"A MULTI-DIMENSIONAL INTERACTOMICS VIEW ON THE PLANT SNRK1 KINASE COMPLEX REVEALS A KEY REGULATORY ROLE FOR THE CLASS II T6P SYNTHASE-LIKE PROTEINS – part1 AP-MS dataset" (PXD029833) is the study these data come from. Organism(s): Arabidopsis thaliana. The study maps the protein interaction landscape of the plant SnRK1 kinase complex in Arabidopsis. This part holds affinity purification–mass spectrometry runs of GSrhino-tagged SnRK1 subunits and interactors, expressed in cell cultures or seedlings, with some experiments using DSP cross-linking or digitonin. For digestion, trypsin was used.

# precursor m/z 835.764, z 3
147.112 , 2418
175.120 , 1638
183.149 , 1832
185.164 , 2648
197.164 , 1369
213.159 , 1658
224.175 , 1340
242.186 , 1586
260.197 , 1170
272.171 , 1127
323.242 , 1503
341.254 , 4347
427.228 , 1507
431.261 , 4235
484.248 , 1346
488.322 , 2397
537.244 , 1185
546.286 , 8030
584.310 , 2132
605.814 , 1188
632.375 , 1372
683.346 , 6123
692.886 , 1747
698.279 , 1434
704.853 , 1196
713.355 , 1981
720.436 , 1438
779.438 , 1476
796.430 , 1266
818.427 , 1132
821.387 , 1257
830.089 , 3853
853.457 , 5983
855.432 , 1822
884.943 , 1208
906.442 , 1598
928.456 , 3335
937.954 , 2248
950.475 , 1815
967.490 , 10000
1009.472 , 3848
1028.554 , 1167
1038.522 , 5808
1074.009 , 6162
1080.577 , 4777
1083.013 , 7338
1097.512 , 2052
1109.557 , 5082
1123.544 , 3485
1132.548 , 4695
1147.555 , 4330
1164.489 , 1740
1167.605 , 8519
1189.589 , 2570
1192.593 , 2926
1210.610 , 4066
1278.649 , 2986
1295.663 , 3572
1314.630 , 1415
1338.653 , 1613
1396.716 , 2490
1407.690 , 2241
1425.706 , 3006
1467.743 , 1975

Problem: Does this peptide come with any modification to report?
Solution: Yes. Modification(s): deamidation on N20.

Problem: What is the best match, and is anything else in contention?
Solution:
* KLVFGSFSGDATQSLNGLHN[Deamidated]GNLK, 98%

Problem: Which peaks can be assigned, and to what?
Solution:
ion	m/z
y1	147.112
y2	260.197
y4	431.261
y5	546.286
y6	683.346
y7	796.430
y8	853.457
y8^2+	427.228
y9	967.490
y9^2+	484.248
y10	1080.577
y11	1167.605
y11^2+	584.310
y12	1295.663
y13	1396.716
y14	1467.743
y20^2+	1009.472
y21^2+	1083.013
y22^2+	1132.548
b2	242.186
b3	341.254
b4	488.322
b6	632.375
b7	779.438
b10	1038.522
b11	1109.557
b12	1210.610
b12^2+	605.814
b13	1338.653
b14	1425.706
b14^2+	713.355
b17^2+	855.432
b22^2+	1123.544
y9-NH3	950.475
y12-NH3	1278.649
y18-H2O^2+	928.456
y21-H2O^2+	1074.009
b2-H2O	224.175
b3-H2O	323.242
b12-H2O	1192.593
b14-H2O	1407.690
prec-NH3^3+	830.089
int(LV-CO)	185.164
int(LV)	213.159